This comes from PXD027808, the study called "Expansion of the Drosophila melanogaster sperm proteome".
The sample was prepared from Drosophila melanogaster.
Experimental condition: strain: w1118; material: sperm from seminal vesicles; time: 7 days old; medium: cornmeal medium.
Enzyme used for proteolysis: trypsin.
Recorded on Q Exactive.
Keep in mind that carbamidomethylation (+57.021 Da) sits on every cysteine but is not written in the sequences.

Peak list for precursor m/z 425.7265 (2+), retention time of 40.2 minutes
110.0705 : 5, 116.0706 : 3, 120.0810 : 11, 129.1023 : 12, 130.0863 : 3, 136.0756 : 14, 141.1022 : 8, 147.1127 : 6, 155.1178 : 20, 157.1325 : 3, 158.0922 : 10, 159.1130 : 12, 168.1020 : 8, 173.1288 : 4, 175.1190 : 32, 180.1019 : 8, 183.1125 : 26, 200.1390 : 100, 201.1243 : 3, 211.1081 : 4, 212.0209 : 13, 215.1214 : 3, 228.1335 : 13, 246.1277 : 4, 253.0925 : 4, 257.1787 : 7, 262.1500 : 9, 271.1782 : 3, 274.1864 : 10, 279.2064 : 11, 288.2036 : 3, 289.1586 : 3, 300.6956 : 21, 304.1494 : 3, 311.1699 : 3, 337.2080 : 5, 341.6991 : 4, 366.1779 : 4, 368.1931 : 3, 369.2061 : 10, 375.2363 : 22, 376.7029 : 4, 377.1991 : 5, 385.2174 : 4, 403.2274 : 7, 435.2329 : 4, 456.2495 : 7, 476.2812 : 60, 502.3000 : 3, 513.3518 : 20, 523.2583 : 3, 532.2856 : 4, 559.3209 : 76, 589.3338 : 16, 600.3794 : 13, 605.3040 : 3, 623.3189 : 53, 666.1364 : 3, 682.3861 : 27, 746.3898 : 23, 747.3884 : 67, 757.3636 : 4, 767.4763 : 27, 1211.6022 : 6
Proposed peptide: NLM(ox)TSLR
Probability correct: 99%
PTMs: oxidation on M3 | Chemical formula: C34H63N11O12S | Theoretical neutral mass: 849.4378 Da | Precursor mass error: +0.7 ppm | Intensity explained: 43% | Bonds covered: 5 of 6 | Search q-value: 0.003 | Protein match: Male fertility factor kl5 (kl-5, Q5LJN5) | Protein's organism: Drosophila melanogaster | Neutral mass: 849.438 Da | Residues whose order the peaks leave open: N1-L2
Matched peaks: y1 = 175.1190, y2 = 288.2036, y3 = 375.2363, y4 = 476.2812, y5 = 623.3189, b2 = 228.1335, y1-NH3 = 158.0922, y2-NH3 = 271.1782, y5-CH4SO = 559.3209, y5-H2O = 605.3040, b2-NH3 = 211.1081, b3-CH4SO = 311.1699, a2 = 200.1390
Probable second peptide in the scan: LDHPPQSVEVR [z=3] - y2 = 274.1864, b3 = 366.1779, y3 = 403.2274, y4 = 502.3000, y5 = 589.3338